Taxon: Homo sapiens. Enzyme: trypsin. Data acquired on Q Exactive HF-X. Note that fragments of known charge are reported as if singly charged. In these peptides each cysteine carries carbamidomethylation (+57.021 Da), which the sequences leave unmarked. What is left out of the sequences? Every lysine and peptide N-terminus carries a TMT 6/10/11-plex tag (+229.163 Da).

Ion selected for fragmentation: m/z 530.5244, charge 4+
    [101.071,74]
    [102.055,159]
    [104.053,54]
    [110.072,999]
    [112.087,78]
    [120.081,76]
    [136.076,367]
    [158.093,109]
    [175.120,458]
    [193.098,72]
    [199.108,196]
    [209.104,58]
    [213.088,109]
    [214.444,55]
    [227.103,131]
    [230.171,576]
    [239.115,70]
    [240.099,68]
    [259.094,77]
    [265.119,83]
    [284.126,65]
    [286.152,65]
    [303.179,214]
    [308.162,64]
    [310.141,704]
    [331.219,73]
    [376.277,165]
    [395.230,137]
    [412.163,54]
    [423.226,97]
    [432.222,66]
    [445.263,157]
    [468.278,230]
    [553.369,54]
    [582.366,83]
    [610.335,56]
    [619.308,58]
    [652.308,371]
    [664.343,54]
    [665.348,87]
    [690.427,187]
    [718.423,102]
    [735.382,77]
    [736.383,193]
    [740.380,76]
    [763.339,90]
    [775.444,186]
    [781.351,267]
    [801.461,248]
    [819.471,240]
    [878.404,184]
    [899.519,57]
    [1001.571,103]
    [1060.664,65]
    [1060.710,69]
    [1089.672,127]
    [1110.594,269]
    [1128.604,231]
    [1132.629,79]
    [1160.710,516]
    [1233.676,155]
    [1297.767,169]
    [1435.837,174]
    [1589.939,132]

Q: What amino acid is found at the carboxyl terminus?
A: Arginine, symbol R.

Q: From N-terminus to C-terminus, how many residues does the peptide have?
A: It has 16 residues.

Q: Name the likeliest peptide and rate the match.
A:
- THLHTPPDLPEGYEQR (99%)

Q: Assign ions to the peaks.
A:
mz,ion
110.07,imm(H)
310.14,int(PPD)
230.17,whole tag
175.12,y(1)
652.31,y(5)
136.08,imm(Y)
1110.59,b(8)-H2O
781.35,y(6)
801.46,b(5)-H2O
819.47,b(5)
1128.60,b(8)
468.28,b(2)
303.18,y(2)
199.11,int(TP)
690.43,a(4)
878.40,y(7)
102.06,imm(E)
227.10,int(PE)
158.09,y(1)-NH3
213.09,int(PD)
718.42,b(4)
423.23,int(PPDL)
763.34,y(6)-H2O
112.09,imm(R-NH3)
101.07,imm(Q)
331.22,b(1)
239.12,int(HT)
432.22,y(3)
284.13,int(PEG)
286.15,y(2)-NH3
553.37,a(3)